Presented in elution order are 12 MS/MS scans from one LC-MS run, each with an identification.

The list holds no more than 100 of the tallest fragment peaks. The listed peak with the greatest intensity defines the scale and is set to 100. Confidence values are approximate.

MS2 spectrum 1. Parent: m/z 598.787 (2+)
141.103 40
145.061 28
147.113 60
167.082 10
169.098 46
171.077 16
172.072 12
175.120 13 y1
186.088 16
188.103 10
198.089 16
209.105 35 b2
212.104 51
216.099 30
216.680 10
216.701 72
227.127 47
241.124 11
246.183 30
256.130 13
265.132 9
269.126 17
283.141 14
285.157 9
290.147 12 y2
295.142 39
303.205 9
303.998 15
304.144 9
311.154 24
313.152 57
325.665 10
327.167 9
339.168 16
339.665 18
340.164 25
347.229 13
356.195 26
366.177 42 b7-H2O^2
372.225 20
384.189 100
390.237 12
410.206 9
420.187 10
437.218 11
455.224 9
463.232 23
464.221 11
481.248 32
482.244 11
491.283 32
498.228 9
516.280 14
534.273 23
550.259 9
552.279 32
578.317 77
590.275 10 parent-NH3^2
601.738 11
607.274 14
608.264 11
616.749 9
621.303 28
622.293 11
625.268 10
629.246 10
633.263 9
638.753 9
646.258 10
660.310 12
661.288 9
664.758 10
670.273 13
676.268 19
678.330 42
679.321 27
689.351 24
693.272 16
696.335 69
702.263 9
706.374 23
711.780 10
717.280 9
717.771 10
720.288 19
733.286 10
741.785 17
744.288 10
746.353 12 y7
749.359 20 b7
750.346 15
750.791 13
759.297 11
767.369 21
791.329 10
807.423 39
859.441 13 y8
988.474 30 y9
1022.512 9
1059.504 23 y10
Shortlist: {"HAELSNPTGDR": 0.90}
Modifications: none
Formula: C48H77N17O19
Backbone bonds with an ion: 7 of 10
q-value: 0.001
Taxon: Danio rerio

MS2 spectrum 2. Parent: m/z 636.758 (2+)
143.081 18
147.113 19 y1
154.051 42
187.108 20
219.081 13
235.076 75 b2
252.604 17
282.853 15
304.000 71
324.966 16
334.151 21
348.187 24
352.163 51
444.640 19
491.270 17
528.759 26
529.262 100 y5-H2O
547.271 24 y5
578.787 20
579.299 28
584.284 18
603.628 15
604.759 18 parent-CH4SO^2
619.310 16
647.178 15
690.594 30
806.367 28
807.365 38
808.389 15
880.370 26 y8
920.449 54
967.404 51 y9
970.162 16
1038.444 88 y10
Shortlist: {"SM[Oxidation]ASSMDDGEVK": 0.90}
Modifications: oxidation on M2
Formula: C48H81N13O23S2
Backbone bonds with an ion: 5 of 11
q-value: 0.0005
Taxon: Danio rerio

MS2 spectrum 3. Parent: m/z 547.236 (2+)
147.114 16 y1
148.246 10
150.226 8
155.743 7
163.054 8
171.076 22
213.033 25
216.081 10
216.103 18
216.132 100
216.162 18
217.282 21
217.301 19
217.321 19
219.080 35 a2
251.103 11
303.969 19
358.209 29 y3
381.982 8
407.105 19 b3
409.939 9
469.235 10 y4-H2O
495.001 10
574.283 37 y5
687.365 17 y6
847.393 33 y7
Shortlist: {"DMC[Carbamidomethyl]LSEPNK": 0.99}
Modifications: carbamidomethylation on C3
Formula: C43H72N12O17S2
Backbone bonds with an ion: 5 of 8
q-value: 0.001
Taxon: Danio rerio

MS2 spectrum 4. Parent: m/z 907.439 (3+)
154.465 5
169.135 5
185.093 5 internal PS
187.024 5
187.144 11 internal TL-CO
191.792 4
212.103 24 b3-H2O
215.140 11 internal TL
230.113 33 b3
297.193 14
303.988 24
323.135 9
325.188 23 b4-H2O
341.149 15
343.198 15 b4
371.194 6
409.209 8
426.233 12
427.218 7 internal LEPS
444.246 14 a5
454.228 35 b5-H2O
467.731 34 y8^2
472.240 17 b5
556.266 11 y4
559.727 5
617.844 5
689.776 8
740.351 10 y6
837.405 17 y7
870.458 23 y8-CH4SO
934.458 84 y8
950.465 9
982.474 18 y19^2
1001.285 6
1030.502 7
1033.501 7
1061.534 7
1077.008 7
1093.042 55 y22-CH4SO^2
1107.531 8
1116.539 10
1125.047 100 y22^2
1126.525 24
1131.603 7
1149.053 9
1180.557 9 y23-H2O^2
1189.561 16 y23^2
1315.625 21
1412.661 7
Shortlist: {"GATLEPSTPISGM[Oxidation]SSTGPVPPPSPM[Oxidation]HR": 0.90}
Modifications: oxidation on M13 and oxidation on M25
Formula: C115H186N32O40S2
Backbone bonds with an ion: 8 of 26
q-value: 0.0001
Taxon: Danio rerio

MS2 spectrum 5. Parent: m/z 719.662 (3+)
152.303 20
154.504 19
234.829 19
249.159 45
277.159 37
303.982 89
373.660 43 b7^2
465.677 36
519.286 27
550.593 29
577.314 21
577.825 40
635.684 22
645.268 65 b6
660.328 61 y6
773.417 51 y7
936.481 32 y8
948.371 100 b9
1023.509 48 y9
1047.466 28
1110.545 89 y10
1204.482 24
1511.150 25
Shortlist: {"HADGTYTSDVSSYLQDQAAK": 0.90}
Modifications: none
Formula: C91H137N25O36
Backbone bonds with an ion: 8 of 19
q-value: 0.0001
Taxon: Danio rerio

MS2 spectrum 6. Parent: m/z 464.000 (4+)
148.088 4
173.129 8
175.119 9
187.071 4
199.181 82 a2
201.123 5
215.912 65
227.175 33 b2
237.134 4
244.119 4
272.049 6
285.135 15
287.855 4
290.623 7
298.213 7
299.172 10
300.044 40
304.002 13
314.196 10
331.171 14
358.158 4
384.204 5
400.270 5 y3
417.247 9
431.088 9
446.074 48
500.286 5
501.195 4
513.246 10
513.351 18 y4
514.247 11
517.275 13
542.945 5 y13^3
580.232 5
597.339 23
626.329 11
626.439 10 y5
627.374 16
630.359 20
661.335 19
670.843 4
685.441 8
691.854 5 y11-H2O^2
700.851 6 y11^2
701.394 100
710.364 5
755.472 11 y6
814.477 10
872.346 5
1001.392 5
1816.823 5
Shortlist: {"LLPEHTDYEELIRPK": 0.90}
Modifications: none
Formula: C84H133N21O26
Backbone bonds with an ion: 6 of 14
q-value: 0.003
Taxon: Danio rerio
Likely co-fragmented peptide: FHVEITPM[Oxidation]LER [z=3] - 175.12 [y1], 285.14 [b2], 384.20 [b3], 417.25 [y3], 513.25 [b4], 626.33 [b5], 661.34 [y5]

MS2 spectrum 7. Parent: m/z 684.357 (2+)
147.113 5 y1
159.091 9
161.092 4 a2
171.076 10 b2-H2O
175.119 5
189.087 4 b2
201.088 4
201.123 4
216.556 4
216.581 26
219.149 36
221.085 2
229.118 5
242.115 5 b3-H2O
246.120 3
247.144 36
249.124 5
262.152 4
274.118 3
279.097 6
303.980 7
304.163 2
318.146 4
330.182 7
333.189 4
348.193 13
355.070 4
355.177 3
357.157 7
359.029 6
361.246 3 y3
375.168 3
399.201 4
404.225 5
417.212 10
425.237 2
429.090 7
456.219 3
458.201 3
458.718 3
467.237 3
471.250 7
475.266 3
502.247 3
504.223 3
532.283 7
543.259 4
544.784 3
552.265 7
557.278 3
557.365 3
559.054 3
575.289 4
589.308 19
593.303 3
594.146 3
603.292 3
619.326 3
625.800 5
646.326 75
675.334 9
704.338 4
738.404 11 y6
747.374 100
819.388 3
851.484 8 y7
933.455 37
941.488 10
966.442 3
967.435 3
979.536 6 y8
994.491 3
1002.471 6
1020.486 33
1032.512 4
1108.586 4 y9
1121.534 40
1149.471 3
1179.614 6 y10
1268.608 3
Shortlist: {"STAEQITFETLK": 0.90}
Modifications: none
Formula: C60H98N14O22
Backbone bonds with an ion: 7 of 11
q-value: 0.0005
Taxon: Danio rerio
Likely co-fragmented peptide: VFTSWTGGGAAASR [z=2] - 175.12 [y1], 247.14 [b2], 262.15 [y2], 333.19 [y3], 348.19 [b3], 404.23 [y4], 532.28 [y6], 589.31 [y7], 646.33 [y8], 747.37 [y9], 933.46 [y10], 1020.49 [y11], 1121.53 [y12], 1268.61 [y13]

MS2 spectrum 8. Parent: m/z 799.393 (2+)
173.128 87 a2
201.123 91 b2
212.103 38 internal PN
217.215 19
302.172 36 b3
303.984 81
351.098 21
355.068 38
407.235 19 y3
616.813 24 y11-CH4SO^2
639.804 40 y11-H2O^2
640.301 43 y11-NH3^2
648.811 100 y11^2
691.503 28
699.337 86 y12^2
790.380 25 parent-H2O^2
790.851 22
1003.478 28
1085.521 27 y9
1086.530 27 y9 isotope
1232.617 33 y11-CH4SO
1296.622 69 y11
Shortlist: {"SITPNTSDVFELM[Oxidation]K": 0.90}
Modifications: oxidation on M13
Formula: C69H112N16O25S
Backbone bonds with an ion: 4 of 13
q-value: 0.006
Taxon: Danio rerio

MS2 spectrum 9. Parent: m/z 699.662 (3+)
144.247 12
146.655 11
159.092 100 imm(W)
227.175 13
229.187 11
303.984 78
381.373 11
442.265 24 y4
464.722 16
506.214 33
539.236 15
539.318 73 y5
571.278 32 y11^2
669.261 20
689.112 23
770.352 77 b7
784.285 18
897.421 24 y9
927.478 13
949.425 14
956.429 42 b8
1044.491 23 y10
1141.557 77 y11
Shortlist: {"HGITVM[Oxidation]DWPFDDGAPPPTK": 0.90}
Modifications: oxidation on M6
Formula: C95H137N23O29S
Backbone bonds with an ion: 6 of 18
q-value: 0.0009
Taxon: Danio rerio

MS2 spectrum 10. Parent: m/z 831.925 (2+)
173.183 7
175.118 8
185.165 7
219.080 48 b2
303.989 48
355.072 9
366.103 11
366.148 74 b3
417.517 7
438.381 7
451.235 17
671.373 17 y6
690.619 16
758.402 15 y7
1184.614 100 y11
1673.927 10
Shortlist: {"AM[Oxidation]FLPDTLSPADQLK": 0.90}
Modifications: oxidation on M2
Formula: C74H119N17O24S
Backbone bonds with an ion: 5 of 14
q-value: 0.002
Taxon: Danio rerio

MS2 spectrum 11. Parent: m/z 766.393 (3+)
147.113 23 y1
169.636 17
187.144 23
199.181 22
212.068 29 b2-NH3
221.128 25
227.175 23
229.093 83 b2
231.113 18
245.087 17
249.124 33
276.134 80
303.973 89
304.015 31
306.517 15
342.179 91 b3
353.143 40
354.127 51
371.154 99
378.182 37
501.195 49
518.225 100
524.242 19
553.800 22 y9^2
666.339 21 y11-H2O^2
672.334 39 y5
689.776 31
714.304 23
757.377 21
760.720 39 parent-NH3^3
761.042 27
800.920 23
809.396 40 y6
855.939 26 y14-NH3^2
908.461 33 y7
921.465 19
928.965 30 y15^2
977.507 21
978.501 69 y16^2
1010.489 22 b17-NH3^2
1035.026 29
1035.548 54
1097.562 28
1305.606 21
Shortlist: {"NNLVEQHIQDVVVHYTFNK": 0.90}
Modifications: none
Formula: C103H157N29O31
Backbone bonds with an ion: 8 of 18
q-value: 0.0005
Taxon: Danio rerio

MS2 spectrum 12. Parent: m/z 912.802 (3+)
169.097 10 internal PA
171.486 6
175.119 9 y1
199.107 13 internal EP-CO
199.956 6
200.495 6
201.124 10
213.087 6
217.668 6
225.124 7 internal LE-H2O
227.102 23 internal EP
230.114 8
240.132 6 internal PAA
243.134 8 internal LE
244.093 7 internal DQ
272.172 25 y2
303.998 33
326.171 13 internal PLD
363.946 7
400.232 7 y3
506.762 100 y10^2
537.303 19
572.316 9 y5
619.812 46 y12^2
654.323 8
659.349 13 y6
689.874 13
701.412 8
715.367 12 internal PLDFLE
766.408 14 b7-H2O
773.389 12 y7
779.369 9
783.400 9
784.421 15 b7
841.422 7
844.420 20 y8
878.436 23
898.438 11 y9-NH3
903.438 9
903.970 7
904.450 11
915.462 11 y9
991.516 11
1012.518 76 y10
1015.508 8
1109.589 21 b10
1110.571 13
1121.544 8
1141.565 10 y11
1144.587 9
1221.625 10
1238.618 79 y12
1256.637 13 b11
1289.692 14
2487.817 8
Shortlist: {"VLTLNDQPLDFLEPEPAANSTAQPR": 0.99}
Modifications: none
Formula: C120H190N32O41
Backbone bonds with an ion: 14 of 24
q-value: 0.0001

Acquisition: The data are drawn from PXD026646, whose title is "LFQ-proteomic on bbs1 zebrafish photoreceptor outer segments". Material from Danio rerio was analysed. Conditions of this sample: material: photoreceptor outer segments (retina); genotype: bbs1 knockout; time: adult, 5 months; extract: sucrose gradient enriched outer segments. Protease: trypsin. Run on Q Exactive HF, fragmented with HCD.